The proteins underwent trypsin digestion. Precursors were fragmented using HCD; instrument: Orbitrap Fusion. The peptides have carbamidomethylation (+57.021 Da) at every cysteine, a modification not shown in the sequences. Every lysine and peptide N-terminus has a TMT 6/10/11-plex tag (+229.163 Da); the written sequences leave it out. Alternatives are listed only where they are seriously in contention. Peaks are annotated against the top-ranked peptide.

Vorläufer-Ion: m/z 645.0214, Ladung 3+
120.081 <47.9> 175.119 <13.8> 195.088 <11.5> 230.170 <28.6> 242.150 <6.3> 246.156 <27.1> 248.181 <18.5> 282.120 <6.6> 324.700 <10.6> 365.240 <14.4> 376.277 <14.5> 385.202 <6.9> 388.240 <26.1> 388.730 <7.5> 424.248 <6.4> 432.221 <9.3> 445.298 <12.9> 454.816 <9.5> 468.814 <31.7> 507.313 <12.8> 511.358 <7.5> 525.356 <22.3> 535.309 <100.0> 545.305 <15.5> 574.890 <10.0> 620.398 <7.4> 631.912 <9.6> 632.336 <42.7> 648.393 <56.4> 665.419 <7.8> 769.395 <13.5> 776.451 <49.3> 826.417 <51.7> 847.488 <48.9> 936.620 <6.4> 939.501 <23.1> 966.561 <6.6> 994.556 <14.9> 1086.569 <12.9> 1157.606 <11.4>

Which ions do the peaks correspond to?
y1: 175.12
y2: 246.16
y4: 432.22
y5: 545.31
y6: 632.34
y7: 769.40
y7++: 385.20
y8: 826.42
y9: 939.50
y10: 1086.57
y11: 1157.61
b2: 388.24
b3: 535.31
b4: 648.39
b5: 776.45
b6: 847.49
b7: 994.56
a3: 507.31
a4: 620.40
a7: 966.56
internal GH: 195.09
internal LQ: 242.15
internal GHS: 282.12
imm. F: 120.08
tag ion: 230.17

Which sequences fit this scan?
SAFLQAFLGHSLGEAR 0.99

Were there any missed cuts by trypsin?
There are none.

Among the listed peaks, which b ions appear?
b2, b3, b4, b5, b6 and b7.